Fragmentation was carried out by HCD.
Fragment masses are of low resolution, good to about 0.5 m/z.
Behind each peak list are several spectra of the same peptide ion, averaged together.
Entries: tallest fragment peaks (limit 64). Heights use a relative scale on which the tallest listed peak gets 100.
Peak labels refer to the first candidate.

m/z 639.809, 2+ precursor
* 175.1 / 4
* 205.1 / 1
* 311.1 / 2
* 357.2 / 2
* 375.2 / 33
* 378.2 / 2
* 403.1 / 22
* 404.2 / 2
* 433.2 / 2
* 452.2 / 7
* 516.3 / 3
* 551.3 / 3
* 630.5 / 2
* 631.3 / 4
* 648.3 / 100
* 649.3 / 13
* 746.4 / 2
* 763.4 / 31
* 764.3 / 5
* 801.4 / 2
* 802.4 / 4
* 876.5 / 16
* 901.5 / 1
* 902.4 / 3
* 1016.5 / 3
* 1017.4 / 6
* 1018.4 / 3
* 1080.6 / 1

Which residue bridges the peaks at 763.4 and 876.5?
Peak-to-peak difference 113.1; matches leucine or isoleucine (L/I), residue mass 113.1.

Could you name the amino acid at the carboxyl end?
Arginine, symbol R.

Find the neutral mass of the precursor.
1277.603 Da [(m/z − 1.00728) × 2].

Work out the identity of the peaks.
- 175.1: y(1) +R
- 452.2: y(3) +NY
- 551.3: y(4) +V
- 648.3: y(5) +P
- 763.4: y(6) +D
- 876.5: y(7) +L
- 403.1: b(4)
- 516.3: b(5) +L
- 746.4: y(6)-17
- 375.2: a(4)
- 404.2: b(4) 13C
- 649.3: y(5) 13C
- 764.3: y(6) 13C

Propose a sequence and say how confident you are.
  Q[Gln->pyro-Glu]SGFLDPVNYR	0.99